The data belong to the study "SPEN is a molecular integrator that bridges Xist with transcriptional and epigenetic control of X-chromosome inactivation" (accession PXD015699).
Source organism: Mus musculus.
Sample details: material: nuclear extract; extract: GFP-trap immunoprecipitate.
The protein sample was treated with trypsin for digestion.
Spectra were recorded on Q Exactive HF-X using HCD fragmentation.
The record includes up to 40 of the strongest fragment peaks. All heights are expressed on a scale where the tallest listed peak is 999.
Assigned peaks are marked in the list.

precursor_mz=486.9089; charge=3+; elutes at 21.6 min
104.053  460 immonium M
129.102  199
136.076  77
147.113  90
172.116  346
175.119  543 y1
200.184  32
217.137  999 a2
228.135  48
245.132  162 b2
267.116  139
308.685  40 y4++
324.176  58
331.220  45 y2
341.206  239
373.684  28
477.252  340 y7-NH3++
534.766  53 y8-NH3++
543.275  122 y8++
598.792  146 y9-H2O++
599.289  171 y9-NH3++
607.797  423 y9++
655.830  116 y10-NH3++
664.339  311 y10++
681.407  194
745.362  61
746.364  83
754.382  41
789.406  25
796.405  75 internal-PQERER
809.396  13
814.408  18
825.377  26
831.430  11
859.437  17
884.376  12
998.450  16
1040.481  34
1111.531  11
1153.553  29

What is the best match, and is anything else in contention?
MLEDPQERERR
Match probability: 99%

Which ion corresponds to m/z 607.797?
The signal at m/z 607.797 corresponds to y9++, namely the last 9 residues (EDPQERERR), charge 2+.

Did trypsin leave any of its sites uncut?
2 (after R8 and R10).

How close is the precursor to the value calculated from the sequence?
The expected m/z is 486.9088, making the error +0.2 ppm.